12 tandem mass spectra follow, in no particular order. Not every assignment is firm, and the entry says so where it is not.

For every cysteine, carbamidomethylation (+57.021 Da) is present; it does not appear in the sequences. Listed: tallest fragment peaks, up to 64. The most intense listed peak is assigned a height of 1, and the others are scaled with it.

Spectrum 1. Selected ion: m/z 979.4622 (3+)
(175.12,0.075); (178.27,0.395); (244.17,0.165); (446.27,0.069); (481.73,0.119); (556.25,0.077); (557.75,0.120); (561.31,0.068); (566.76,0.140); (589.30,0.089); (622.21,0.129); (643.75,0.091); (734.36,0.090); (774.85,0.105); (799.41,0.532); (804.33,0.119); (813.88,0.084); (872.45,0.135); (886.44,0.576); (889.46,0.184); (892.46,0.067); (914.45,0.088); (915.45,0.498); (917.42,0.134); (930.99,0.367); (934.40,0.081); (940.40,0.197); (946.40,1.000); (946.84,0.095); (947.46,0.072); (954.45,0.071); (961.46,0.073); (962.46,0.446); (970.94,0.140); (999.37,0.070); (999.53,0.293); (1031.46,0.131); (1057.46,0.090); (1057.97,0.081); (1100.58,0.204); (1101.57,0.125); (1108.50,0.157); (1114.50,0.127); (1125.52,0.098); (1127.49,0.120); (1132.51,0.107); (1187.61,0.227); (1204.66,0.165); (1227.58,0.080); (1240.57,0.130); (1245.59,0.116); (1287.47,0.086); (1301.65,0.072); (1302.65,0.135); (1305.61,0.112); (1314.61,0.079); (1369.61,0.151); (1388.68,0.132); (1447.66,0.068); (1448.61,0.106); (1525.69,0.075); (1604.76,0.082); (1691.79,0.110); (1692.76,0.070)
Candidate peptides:
1) IPSS(ph)PNQLNTLSDTSNSTLSPSSFHPK (80%)
2) IPS(ph)SPNQLNTLSDTSNSTLSPSSFHPK (20%)
The doubt is over which residue is modified.
Ions assigned under the best match: 244.17 = y2; 556.25 = PSSFH internal; 799.41 = y7; 804.33 = b7; 886.44 = y8; 917.42 = b8; 999.53 = y9; 1031.46 = b9; 1100.58 = y10; 1101.57 = y10 M+1; 1114.50 = b10-H2O; 1132.51 = b10; 1187.61 = y11; 1227.58 = b11-H2O; 1245.59 = b11; 1301.65 = y12; 1314.61 = b12-H2O; 1388.68 = y13; 1447.66 = b13; 1604.76 = y15; 1691.79 = y16

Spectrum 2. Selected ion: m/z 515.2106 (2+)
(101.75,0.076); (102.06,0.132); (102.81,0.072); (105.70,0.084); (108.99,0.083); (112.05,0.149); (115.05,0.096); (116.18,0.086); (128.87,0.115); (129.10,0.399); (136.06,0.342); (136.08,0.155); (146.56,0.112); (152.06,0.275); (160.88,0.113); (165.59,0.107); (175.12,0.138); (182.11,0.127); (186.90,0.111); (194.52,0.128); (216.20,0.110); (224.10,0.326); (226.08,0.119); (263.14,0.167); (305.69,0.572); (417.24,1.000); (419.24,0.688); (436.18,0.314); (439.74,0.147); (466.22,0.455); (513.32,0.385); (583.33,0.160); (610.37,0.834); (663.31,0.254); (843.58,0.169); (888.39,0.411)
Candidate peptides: unassigned

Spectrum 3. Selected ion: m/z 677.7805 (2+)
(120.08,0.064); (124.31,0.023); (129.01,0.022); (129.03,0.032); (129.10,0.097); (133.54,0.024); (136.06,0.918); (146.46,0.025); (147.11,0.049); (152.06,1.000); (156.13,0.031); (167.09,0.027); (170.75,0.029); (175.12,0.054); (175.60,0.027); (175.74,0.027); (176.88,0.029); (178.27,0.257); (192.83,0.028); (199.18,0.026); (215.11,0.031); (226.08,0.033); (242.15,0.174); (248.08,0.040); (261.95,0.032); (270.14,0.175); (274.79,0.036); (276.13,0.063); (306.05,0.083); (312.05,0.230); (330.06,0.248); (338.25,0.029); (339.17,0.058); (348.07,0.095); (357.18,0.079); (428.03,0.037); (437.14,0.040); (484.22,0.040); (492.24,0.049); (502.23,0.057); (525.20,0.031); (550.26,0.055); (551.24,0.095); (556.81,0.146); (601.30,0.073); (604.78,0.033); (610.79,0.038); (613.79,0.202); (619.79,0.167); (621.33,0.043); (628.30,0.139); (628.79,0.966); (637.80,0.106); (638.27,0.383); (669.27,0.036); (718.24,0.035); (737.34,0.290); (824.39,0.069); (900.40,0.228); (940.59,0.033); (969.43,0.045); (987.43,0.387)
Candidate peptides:
1) S(ph)SISYVSSSSDR (60%)
2) SS(ph)ISYVSSSSDR (35%)
The doubt is over which residue is modified.
Ions assigned under the best match: 175.12 = y1; 270.14 = b3-H3PO4; 357.18 = b4-H3PO4; 437.14 = b4-H2O; 551.24 = y5; 628.79 = parent-H3PO4^2+; 638.27 = y6; 737.34 = y7; 900.40 = y8; 969.43 = y9-H2O; 987.43 = y9

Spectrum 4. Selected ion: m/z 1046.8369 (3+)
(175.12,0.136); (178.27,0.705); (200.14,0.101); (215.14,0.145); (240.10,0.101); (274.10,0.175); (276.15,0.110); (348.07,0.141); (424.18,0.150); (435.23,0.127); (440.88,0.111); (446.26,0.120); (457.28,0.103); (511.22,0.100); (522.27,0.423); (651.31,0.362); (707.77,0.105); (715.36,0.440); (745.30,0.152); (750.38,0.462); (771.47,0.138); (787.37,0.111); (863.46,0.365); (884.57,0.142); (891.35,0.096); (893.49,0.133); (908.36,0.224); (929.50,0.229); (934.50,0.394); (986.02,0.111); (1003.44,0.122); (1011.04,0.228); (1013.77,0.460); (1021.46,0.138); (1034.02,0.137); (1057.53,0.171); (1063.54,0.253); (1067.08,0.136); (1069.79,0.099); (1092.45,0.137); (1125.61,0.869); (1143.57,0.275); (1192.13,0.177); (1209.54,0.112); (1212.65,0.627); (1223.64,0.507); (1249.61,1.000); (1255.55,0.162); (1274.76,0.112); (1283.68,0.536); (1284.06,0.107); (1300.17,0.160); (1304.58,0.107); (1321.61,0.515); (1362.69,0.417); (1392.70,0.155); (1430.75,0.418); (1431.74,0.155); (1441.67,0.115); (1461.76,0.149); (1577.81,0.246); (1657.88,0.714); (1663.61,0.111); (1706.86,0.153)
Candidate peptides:
1) GSLS(ph)DSESYIYAKPVVIGEEALVESPYR (45%)
2) GS(ph)LSDSESYIYAKPVVIGEEALVESPYR (45%)
The doubt is over which residue is modified.
Ions assigned under the best match: 175.12 = y1; 435.23 = y3; 522.27 = y4; 651.31 = y5; 745.30 = b8-H3PO4; 750.38 = y6; 863.46 = y7; 893.49 = y16^2+; 908.36 = b9-H3PO4; 934.50 = y8; 1021.46 = b10-H3PO4; 1063.54 = y9; 1067.08 = y19^2+; 1192.13 = y21^2+; 1249.61 = y11; 1255.55 = b12-H3PO4; 1300.17 = y23^2+; 1362.69 = y12; 1461.76 = y13; 1657.88 = y15

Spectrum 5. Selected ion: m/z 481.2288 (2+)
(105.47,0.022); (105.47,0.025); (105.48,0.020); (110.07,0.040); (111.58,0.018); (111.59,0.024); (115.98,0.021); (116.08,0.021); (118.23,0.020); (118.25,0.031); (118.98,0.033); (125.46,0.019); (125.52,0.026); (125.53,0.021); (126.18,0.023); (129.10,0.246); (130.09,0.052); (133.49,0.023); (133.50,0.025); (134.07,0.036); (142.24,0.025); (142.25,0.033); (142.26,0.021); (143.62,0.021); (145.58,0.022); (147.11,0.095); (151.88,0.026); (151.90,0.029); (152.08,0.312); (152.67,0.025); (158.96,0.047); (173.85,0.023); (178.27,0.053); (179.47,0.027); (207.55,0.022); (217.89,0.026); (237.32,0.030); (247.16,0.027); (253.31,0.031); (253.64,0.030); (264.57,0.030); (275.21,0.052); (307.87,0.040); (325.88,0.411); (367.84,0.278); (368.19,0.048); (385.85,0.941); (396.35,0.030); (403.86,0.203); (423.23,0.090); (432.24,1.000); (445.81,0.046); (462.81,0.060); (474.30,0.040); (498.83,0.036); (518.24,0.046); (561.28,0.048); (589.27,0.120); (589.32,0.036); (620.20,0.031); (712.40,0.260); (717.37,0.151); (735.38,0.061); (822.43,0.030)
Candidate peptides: no reliable match

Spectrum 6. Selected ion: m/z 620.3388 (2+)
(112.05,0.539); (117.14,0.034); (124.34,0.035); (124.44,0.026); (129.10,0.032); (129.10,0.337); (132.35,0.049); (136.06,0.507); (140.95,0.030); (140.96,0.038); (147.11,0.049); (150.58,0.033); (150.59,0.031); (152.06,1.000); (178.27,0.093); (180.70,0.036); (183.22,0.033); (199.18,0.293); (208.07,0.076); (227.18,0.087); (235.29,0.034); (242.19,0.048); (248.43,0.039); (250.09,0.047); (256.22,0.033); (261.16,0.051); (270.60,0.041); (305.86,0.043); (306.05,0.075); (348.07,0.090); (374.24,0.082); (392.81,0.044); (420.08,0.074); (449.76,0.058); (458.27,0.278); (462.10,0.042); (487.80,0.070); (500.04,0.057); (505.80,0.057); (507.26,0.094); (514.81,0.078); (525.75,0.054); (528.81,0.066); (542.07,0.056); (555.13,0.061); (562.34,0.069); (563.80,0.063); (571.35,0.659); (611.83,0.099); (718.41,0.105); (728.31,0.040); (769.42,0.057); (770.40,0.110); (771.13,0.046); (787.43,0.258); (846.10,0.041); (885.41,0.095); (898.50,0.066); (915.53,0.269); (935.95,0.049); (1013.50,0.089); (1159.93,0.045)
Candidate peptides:
1) IIKS(ph)SEKLNK (95%)
Ions assigned: 129.10 = y1-H2O; 147.11 = y1; 199.18 = a2; 227.18 = b2; 261.16 = y2; 374.24 = y3; 458.27 = y8-H3PO4^2+; 507.26 = y8^2+; 514.81 = y9-H3PO4^2+; 563.80 = y9^2+; 571.35 = parent-H3PO4^2+; 611.83 = parent-NH3^2+; 718.41 = y6; 787.43 = y7-H3PO4; 885.41 = y7; 915.53 = y8-H3PO4; 1013.50 = y8

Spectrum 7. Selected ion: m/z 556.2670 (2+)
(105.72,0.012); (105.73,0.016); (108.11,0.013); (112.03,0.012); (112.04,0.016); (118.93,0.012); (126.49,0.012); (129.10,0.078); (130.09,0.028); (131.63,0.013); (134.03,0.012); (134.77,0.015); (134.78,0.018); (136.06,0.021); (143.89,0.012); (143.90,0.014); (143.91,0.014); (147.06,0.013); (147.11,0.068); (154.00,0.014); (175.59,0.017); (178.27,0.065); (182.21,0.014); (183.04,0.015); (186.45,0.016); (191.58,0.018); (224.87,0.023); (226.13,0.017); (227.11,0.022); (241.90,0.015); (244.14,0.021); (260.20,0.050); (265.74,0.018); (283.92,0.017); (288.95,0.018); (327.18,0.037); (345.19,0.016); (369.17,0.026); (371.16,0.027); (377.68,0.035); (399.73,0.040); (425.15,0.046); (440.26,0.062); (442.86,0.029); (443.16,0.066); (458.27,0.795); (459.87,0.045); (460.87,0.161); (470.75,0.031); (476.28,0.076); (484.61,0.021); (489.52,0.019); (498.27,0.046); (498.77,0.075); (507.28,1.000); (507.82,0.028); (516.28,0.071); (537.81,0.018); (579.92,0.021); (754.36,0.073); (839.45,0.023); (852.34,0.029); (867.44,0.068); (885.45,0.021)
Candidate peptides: no confident match

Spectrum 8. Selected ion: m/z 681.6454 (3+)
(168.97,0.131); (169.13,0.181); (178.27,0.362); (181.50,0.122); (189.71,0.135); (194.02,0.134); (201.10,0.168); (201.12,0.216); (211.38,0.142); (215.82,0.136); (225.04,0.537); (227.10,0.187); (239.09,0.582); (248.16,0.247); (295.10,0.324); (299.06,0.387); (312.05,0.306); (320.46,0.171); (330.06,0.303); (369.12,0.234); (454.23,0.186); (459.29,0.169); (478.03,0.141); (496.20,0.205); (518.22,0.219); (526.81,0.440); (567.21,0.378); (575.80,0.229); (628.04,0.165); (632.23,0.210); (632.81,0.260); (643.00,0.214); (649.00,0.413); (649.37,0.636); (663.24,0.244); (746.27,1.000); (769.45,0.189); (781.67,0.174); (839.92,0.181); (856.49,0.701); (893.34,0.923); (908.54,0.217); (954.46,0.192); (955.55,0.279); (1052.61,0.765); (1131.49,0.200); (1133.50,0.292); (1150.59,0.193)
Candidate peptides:
1) HEYSDNFPVSLS(ph)QPSKK (90%)
2) HEYSDNFPVSLSQPS(ph)KK (5%)
The doubt is over which residue is modified.
Ions assigned under the best match: 201.12 = SL internal; 459.29 = y4; 526.81 = y10-H3PO4^2+; 575.80 = y10^2+; 632.23 = b5; 746.27 = b6; 769.45 = y7-H3PO4; 839.92 = y15-H3PO4^2+; 856.49 = y8-H3PO4; 893.34 = b7; 954.46 = y8; 955.55 = y9-H3PO4; 1052.61 = y10-H3PO4; 1150.59 = y10

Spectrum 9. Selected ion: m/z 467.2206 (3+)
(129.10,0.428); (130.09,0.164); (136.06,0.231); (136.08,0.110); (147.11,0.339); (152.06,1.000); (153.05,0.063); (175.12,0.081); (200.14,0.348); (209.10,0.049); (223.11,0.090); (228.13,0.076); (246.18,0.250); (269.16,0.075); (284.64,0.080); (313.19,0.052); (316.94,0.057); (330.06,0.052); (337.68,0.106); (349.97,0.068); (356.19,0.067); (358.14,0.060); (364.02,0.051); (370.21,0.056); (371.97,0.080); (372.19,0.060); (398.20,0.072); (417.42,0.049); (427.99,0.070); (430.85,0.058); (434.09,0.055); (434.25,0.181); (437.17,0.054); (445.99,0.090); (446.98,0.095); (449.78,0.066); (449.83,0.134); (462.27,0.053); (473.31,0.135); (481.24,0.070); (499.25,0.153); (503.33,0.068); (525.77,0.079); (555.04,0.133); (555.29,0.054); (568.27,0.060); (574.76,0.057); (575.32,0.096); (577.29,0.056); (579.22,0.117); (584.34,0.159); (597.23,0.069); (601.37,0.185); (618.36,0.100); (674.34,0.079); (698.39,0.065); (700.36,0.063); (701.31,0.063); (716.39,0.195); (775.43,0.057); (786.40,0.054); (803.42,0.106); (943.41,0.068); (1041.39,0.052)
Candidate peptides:
1) KAS(ph)ETSDQNIVK (95%)
Ions assigned: 129.10 = y1-H2O; 130.09 = y1-NH3; 147.11 = y1; 200.14 = b2; 246.18 = y2; 269.16 = b3-H3PO4; 356.19 = QNI internal; 358.14 = DQN internal; 398.20 = b4-H3PO4; 473.31 = y4; 499.25 = b5-H3PO4; 579.22 = b5-H2O; 584.34 = y5-NH3; 597.23 = b5; 601.37 = y5; 698.39 = y6-H2O; 701.31 = b7-H3PO4; 716.39 = y6; 786.40 = y7-NH3; 803.42 = y7; 943.41 = b9-H3PO4; 1041.39 = b9

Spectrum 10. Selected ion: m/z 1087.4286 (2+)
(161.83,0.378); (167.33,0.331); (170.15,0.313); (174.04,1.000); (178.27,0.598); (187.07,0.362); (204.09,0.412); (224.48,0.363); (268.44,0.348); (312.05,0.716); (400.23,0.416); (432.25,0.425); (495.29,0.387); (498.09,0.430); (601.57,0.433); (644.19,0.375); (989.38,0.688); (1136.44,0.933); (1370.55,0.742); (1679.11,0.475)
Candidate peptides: unknown

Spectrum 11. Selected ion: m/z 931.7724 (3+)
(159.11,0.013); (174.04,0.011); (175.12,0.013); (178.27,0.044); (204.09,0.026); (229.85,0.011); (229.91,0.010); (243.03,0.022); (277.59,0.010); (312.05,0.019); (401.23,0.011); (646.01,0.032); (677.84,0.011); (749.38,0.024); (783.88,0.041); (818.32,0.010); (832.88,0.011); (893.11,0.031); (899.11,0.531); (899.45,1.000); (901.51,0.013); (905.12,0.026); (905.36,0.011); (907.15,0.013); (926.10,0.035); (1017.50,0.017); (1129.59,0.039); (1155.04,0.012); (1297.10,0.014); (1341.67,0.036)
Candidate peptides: unidentified

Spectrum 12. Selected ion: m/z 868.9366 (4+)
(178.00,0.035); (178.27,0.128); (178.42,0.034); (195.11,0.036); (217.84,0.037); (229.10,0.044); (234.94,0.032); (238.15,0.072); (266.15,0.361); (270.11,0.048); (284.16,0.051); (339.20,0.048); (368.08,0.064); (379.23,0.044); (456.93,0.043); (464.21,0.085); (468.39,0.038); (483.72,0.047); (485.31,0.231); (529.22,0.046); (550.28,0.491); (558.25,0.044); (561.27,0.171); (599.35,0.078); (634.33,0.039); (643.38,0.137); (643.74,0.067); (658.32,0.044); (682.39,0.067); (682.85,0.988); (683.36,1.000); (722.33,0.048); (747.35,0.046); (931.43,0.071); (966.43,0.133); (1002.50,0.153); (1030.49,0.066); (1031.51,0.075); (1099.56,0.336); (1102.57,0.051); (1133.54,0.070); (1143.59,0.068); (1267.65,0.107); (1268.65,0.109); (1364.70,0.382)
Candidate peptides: unassigned

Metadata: The study's record names Saccharomyces cerevisiae and Homo sapiens. The instrument in this experiment was Orbitrap Fusion Lumos.